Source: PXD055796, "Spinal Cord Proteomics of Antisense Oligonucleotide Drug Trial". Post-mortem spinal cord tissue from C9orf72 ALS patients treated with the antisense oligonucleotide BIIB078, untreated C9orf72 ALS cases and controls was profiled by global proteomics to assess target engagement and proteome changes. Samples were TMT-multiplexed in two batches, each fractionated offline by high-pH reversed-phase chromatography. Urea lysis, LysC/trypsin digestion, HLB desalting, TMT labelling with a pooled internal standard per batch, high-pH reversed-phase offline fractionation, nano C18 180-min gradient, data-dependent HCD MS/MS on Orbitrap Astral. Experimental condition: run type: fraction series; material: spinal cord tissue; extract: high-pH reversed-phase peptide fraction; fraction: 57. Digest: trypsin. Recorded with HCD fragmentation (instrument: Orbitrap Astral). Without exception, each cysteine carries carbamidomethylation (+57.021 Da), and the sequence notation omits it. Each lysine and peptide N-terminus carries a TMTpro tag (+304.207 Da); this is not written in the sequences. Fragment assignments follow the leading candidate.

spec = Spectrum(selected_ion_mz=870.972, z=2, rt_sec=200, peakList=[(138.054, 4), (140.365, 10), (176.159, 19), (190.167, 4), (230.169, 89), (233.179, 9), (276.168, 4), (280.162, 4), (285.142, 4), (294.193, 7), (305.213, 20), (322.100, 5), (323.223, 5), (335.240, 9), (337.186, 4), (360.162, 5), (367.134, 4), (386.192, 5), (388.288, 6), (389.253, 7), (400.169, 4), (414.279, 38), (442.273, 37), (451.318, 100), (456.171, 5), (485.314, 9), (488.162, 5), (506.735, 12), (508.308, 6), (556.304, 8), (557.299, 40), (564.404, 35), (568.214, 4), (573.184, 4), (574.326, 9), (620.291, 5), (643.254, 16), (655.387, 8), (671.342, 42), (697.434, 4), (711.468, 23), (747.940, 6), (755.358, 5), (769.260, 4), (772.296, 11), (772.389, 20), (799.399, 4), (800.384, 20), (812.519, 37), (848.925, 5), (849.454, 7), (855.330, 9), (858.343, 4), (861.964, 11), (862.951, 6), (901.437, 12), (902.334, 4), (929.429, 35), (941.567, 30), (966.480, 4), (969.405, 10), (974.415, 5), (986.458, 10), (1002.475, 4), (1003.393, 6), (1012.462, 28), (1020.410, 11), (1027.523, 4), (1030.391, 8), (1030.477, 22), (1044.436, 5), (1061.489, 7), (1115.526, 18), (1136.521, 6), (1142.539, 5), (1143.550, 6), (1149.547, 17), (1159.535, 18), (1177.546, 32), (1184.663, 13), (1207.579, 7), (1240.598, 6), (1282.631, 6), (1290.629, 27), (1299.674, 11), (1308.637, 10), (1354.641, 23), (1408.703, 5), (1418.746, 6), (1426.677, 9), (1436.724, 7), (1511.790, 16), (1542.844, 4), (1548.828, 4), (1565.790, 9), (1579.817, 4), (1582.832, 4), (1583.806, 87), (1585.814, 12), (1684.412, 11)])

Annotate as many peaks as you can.
451.318 -> y1, 564.404 -> y2, 711.468 -> y3, 812.519 -> y4, 941.567 -> y5, 1299.674 -> y8, 442.273 -> b1, 557.299 -> b2, 671.342 -> b3, 800.384 -> b4, 929.429 -> b5, 1030.477 -> b6, 1177.546 -> b7, 1290.629 -> b8, 1012.462 -> b6-H2O, 506.735 -> b6-H2O++, 1159.535 -> b7-H2O, 414.279 -> a1, 772.389 -> a4, 901.437 -> a5, 1002.475 -> a6, 1149.547 -> a7, 861.964 -> precursor-H2O++, 488.162 -> internal DNEE, 305.213 -> whole tag

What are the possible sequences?
HDNEETFLK, confident, 99%

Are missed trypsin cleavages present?
It has none.

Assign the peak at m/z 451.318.
The peak at m/z 451.318 comes from y1, that is, the last residue (K), charge 1+.

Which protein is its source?
Albumin (ALB, P02768), residues 152 to 160.